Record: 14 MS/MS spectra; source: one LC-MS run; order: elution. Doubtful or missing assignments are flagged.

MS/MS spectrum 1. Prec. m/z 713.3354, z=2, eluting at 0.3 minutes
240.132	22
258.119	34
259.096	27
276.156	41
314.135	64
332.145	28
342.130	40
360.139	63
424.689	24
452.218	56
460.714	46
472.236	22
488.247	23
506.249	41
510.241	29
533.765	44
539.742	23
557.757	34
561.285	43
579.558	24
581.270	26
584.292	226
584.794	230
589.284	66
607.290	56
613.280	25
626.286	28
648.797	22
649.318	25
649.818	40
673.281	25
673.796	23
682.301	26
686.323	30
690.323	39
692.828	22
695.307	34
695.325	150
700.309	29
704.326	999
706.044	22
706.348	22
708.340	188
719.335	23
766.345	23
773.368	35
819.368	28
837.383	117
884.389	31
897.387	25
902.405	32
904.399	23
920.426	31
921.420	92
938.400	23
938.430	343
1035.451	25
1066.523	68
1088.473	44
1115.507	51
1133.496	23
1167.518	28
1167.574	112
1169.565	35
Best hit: unassigned
Measured neutral mass: 1424.656 Da

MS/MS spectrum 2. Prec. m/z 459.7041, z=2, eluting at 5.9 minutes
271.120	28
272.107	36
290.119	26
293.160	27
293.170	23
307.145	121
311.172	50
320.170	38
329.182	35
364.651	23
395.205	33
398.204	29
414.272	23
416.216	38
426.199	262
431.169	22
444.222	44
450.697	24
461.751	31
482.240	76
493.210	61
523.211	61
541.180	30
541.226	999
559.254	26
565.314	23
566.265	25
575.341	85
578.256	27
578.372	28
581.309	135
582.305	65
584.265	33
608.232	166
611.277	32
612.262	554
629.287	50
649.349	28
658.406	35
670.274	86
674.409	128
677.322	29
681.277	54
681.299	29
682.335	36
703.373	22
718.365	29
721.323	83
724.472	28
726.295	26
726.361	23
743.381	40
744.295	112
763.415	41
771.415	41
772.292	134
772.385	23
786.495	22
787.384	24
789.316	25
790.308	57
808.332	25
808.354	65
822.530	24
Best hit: QS(-18.01)VEDAC(+57.02)K
How sure: 0.45
Not ruled out: another sequence or form (confidence 0.55)
Measured neutral mass: 917.394 Da
Fragment matches:
541.226	b5
612.262	b6
426.199	b4
772.292	b7
307.145	y2
744.295	a7
721.323	y6
523.211	b5-H2O
493.210	y4
584.265	a6
398.204	a4
290.119	y2-NH3
450.697	precursor-H2O++

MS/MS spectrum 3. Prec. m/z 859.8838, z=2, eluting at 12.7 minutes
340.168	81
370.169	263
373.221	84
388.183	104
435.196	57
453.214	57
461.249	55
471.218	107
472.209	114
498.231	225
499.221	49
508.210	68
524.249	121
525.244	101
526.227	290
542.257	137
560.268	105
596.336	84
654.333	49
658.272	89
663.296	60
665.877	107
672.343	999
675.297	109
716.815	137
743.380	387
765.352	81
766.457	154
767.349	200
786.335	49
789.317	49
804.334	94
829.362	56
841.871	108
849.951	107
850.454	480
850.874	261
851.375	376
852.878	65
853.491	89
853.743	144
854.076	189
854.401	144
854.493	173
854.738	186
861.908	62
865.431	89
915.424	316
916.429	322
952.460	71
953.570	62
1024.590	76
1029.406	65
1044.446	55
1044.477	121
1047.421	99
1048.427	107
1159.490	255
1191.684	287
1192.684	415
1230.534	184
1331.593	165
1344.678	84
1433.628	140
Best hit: NATTTADDADAPNTANR
How sure: 0.99
Intensity explained: 47%
Measured neutral mass: 1717.753 Da
Order not fixed by the main ion series: N1-A2, D8-D10, P12-N13, T14-R17
Fragment matches:
672.343	y6
743.380	y7
851.375	precursor-NH3++
370.169	b4-H2O
850.874	precursor-H2O++
1159.490	y11
498.231	int PNTAN
767.349	y15++
1230.534	y12
1331.593	y13
716.815	y14++
542.257	b6-H2O
1044.477	y10
472.209	b5-NH3
675.297	b7
471.218	b5-H2O
1048.427	b11 isotope
560.268	b6
388.183	b4
1047.421	b11
658.272	b7-NH3
1029.406	b11-H2O
461.249	y4
654.333	y6-H2O

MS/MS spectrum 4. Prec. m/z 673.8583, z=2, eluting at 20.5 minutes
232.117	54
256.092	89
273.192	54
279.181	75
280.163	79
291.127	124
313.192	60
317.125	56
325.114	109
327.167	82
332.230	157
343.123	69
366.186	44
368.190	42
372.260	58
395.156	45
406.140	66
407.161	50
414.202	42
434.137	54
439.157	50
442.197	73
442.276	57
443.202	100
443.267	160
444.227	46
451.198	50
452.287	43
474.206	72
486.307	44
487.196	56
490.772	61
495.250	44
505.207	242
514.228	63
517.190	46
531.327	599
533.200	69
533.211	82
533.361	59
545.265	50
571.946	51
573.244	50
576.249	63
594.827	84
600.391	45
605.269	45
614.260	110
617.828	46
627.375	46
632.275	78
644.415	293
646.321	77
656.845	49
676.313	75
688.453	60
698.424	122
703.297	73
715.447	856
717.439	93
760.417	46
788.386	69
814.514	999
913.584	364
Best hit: GTDC(+57.02)VVAIAQK(+57.02)K
How sure: 0.70
Not ruled out: GTDC(+57.02)VVAIAQKK(+57.02) (confidence 0.05); another sequence or form (confidence 0.25)
Positional isomers that this scan does not fully resolve.
Measured neutral mass: 1345.702 Da
Fragment matches under the best match:
814.514	y7
715.447	y6
531.327	y4
913.584	y8
644.415	y5
505.207	a5
443.267	y3-NH3
332.230	y2
698.424	y6-NH3
614.260	b6-H2O
256.092	b3-H2O
594.827	y10++
632.275	b6
703.297	b7
474.206	int DC(+57.02)VV
533.200	b5
406.140	a4
442.276	y3-H2O
434.137	b4
627.375	y5-NH3

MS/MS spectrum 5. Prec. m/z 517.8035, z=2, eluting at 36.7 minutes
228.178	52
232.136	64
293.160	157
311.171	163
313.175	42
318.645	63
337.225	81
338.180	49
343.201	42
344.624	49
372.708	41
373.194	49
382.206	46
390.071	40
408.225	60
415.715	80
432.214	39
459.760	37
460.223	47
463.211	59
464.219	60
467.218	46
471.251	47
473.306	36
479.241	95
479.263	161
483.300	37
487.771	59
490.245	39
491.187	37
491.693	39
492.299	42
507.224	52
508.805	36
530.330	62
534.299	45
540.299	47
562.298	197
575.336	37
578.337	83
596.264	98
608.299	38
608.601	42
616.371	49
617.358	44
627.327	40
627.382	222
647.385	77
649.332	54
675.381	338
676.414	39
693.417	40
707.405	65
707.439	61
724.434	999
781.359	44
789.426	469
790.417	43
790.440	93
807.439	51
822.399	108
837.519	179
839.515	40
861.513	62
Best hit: QS(-18.01)LPPGLNVK
How sure: 0.85
Not ruled out: another sequence or form (confidence 0.15)
Intensity explained: 57%
Measured neutral mass: 1033.592 Da
Order not fixed by the main ion series: Q1-S2, V9-K10
Fragment matches:
724.434	y7
789.426	b8
675.381	b7
627.382	y6
562.298	b6
837.519	y8
311.171	b3
479.263	int PPGLN
293.160	b3-H2O
647.385	a7
707.405	y7-NH3
530.330	y5
408.225	b4
382.206	int PGLN
534.299	a6
343.201	y3-NH3
473.306	y4

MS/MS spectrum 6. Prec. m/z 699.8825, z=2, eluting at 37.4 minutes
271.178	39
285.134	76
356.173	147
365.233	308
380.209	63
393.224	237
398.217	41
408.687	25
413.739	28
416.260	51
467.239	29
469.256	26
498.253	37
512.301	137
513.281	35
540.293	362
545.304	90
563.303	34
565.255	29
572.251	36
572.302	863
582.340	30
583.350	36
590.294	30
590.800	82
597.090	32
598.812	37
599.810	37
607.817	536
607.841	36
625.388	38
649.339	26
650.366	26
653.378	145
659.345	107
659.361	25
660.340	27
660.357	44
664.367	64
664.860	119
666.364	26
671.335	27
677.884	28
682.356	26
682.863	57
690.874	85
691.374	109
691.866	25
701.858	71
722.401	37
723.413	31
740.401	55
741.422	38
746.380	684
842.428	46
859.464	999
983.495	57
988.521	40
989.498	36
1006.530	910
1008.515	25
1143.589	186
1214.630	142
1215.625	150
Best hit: AIAHFLSNEQLR
How sure: 0.99
Intensity explained: 82%
Measured neutral mass: 1397.750 Da
Order not fixed by the main ion series: A1-I2, Q10-R12
Fragment matches:
859.464	y7
1006.530	y8
572.302	y9++
746.380	y6
607.817	y10++
540.293	b5
365.233	a4
393.224	b4
1143.589	y9
1215.625	y10 isotope
356.173	int AHF
653.378	b6
1214.630	y10
512.301	a5
691.374	precursor-H2O++ isotope
659.345	y5
545.304	y4
690.874	precursor-H2O++
285.134	int HF
983.495	b9
416.260	y3
398.217	int HFL
988.521	y8-H2O
271.178	y2-NH3
722.401	b7-H2O
598.812	y10-H2O++
989.498	y8-NH3
469.256	int IAHF

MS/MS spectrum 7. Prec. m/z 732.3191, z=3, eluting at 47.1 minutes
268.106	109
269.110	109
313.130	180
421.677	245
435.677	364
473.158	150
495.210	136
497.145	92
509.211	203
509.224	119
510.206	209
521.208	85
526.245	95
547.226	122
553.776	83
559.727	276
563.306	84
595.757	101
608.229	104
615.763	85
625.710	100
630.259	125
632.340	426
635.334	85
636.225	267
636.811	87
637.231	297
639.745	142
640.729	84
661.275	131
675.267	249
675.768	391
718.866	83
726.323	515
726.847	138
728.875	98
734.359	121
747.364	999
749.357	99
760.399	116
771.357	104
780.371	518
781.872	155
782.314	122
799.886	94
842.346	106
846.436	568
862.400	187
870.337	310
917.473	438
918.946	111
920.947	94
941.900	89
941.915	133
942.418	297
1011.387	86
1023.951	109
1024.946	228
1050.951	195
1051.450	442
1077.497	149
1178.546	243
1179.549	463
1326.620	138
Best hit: (+27.99)-HFC(+57.02)YPHFTC(+57.02)AVDTENIR
How sure: 0.45
Not ruled out: another sequence or form (confidence 0.55)
Measured neutral mass: 2193.935 Da
Fragment matches:
747.364	y6
846.436	y7
780.371	y13++
726.323	precursor-H2O+++
917.473	y8
632.340	y5
675.768	b10++ isotope
435.677	b6++
870.337	b6
942.418	y15++ isotope
559.727	b8++
636.225	b4
675.267	b10++
1178.546	y10
509.211	b7++
313.130	b2
473.158	b3
1077.497	y9
639.745	b9++
941.915	y15++
782.314	b12++
842.346	a6
608.229	a4
771.357	y13-H2O++

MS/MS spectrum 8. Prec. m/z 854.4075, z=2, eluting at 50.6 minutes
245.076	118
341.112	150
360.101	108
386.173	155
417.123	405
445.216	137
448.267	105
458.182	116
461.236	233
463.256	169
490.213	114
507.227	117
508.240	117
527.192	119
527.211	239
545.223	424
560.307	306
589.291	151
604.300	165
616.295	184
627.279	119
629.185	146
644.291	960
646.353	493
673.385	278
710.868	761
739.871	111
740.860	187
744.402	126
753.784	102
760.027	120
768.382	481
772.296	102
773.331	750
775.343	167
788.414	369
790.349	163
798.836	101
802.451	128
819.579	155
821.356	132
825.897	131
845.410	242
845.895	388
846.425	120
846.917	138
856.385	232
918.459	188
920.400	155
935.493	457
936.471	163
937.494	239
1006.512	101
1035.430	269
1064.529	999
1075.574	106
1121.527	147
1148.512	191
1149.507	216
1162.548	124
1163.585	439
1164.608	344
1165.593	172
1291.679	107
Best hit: GDDEKVEFDIVQGEK
How sure: 0.99
Intensity explained: 65%
Measured neutral mass: 1706.800 Da
Order not fixed by the main ion series: Q12-K15
Fragment matches:
1064.529	y9
644.291	b6
710.868	y12++
773.331	b7
646.353	y11++
768.382	y13++
935.493	y8
1163.585	y10
545.223	b5
417.123	b4
845.895	precursor-NH3++
788.414	y7
560.307	y5
673.385	y6
1035.430	b9
845.410	precursor-H2O++
527.211	b5-H2O
461.236	y4
1149.507	b10 isotope
1148.512	b10
918.459	y8-NH3
616.295	a6
920.400	b8
825.897	y14++
245.076	int DE
360.101	int DDE
1291.679	y11

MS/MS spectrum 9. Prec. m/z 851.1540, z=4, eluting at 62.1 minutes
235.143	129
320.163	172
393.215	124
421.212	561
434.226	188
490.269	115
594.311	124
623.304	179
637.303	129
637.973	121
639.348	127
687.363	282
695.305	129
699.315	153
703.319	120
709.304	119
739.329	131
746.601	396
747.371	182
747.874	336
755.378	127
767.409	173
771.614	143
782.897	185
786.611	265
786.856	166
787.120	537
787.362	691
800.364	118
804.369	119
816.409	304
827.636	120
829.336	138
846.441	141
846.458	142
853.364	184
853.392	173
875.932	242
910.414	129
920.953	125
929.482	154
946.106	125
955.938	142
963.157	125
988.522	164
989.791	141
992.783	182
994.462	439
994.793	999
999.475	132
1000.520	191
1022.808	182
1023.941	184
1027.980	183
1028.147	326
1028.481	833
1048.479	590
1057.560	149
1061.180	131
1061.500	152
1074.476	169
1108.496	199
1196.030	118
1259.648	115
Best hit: none found
Measured neutral mass: 3400.587 Da

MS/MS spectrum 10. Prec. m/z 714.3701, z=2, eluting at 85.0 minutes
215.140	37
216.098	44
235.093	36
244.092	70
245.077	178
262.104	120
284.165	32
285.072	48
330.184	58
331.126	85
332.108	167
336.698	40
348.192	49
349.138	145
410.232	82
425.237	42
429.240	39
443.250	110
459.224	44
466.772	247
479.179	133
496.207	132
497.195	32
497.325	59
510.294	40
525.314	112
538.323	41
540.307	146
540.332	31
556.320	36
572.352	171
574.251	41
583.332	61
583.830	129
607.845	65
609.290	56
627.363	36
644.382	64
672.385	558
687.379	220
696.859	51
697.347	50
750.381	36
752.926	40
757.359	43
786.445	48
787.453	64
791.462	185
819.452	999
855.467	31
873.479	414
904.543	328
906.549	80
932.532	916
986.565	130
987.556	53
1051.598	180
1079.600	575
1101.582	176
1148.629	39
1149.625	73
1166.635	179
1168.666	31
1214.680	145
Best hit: RPLSAFFLFSQD
How sure: 0.70
Not ruled out: RPLSAFFIFSQD (confidence 0.30)
The sequence fits with Ile and with Leu.
Measured neutral mass: 1426.726 Da
Fragment matches under the best match:
819.452	b7
932.532	b8
1079.600	b9
672.385	b6
904.543	a8
466.772	b8++
791.462	a7
1166.635	b10
245.077	y2-NH3
332.108	y3-NH3
540.307	b9++
349.138	y3
479.179	y4-NH3
496.207	y4
583.830	b10++
262.104	y2
525.314	b5
331.126	y3-H2O
410.232	b7++
1149.625	b10-NH3
244.092	y2-H2O
330.184	int LFS-H2O
609.290	y5
348.192	int LFS
216.098	int SQ
336.698	b6++
1148.629	b10-H2O

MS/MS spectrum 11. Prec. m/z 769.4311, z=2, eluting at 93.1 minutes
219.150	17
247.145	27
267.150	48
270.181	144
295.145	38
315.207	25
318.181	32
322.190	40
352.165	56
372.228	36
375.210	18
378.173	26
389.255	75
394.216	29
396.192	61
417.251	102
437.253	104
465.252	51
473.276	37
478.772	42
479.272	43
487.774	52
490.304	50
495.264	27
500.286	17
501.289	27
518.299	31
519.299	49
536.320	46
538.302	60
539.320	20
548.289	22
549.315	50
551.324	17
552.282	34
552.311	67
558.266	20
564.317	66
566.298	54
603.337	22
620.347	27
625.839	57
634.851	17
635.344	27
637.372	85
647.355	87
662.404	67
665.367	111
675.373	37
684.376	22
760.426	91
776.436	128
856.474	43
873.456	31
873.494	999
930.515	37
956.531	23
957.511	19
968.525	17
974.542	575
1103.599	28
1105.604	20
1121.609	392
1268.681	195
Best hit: GLVFFTPNINIFR
How sure: 0.99
Intensity explained: 82%
Measured neutral mass: 1536.848 Da
Order not fixed by the main ion series: G1-L2, F12-R13
Fragment matches:
873.494	y7
974.542	y8
1121.609	y9
1268.681	y10
270.181	b3
776.436	y6
665.367	b6
437.253	y7++
417.251	b4
760.426	precursor-H2O++
647.355	b6-H2O
637.372	a6
389.255	a4
662.404	y5
552.311	y9-H2O++
564.317	b5
396.192	int FFT
625.839	y10-H2O++
487.774	y8++
549.315	y4
267.150	int FF-CO
536.320	a5
856.474	y7-NH3
479.272	y8-H2O++ isotope
478.772	y8-H2O++
322.190	y2
295.145	int FF
675.373	y11-H2O++
394.216	int VFF
1103.599	b10
247.145	int VF
495.264	int VFFT
956.531	y8-H2O
684.376	y11++
957.511	y8-NH3
634.851	y10++
219.150	int VF-CO

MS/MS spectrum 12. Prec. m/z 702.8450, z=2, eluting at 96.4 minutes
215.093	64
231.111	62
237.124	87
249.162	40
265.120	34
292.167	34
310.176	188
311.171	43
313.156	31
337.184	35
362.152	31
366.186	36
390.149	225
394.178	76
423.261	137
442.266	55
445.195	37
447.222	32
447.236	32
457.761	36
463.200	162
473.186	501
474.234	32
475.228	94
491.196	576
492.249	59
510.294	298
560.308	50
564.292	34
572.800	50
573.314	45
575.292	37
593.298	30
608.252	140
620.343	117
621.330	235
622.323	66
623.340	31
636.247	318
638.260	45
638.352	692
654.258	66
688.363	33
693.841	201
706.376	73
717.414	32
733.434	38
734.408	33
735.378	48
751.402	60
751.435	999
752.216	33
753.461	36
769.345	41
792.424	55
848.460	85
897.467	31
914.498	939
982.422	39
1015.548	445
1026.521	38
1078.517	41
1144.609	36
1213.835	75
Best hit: C(+39.99)VFTYIQSLYK
How sure: 0.75
Not ruled out: another sequence or form (confidence 0.25)
Measured neutral mass: 1403.675 Da
Fragment matches:
751.435	y6
914.498	y7
638.352	y5
491.196	b4
473.186	b4-H2O
1015.548	y8
636.247	b5-H2O
510.294	y4
621.330	y5-NH3
390.149	b3
693.841	precursor-H2O++
310.176	y2
463.200	a4
423.261	y3
620.343	y5-H2O
237.124	int TY-CO
654.258	b5
492.249	int YIQS
442.266	int IQSL
1144.609	y9-H2O
265.120	int TY
292.167	y2-H2O
734.408	y6-NH3
897.467	y7-NH3
362.152	a3

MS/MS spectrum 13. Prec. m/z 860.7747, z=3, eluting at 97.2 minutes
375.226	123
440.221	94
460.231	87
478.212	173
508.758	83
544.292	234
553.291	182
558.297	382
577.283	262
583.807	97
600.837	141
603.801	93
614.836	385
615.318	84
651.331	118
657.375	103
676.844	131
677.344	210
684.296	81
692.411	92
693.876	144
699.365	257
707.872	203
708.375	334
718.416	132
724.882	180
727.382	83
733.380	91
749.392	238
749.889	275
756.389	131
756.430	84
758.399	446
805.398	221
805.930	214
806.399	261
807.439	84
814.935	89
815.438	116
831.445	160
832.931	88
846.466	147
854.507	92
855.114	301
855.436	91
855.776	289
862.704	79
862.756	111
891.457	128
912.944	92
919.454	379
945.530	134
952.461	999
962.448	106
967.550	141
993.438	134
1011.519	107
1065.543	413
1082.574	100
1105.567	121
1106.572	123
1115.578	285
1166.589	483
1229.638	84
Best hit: unknown
Measured neutral mass: 2579.302 Da

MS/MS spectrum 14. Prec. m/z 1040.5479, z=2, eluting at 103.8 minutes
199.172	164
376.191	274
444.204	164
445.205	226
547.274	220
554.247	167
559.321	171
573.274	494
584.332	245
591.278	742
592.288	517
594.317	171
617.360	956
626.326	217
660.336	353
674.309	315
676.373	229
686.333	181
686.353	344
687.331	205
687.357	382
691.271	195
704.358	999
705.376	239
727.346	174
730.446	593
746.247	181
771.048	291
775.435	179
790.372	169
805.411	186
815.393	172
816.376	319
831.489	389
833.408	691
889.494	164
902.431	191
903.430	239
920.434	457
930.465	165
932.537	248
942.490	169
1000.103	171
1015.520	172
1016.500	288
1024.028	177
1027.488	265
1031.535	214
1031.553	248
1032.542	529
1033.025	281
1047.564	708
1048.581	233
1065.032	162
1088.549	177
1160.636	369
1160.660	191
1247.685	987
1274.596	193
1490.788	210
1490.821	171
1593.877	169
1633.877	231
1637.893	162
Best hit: unidentified
Measured neutral mass: 2079.081 Da

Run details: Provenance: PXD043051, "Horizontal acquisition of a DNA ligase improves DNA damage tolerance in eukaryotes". Organism(s): Adineta vaga. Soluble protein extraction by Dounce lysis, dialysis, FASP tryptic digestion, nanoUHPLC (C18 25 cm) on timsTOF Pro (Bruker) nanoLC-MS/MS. Experimental condition: material: whole animal soluble protein extract. The digestion used trypsin. Measurements were performed with timsTOF Pro as the instrument.